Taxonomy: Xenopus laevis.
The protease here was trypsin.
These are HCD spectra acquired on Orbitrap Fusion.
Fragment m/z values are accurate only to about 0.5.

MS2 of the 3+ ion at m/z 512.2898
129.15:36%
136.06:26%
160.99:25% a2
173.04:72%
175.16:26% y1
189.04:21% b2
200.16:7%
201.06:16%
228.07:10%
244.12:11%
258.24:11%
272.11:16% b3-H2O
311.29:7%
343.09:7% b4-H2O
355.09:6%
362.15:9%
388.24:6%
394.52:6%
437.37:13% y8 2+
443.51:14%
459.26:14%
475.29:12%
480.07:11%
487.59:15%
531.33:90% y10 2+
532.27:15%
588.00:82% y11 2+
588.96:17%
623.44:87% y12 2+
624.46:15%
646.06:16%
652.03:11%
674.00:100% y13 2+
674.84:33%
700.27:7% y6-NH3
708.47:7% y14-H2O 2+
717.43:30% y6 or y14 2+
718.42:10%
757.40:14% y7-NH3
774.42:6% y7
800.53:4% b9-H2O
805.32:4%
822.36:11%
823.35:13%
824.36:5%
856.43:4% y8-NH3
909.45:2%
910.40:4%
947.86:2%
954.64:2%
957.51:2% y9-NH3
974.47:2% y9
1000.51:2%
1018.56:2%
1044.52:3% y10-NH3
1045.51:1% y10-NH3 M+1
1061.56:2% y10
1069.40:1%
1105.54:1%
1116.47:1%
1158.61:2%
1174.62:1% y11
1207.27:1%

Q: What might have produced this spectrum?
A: TSTALSTVGTAITRR
Estimated confidence: 99%
Close rivals: nothing close

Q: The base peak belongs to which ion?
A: The ion observed at m/z 674.00 is y13 2+. It represents the last 13 residues (TALSTVGTAITRR), charge 2+.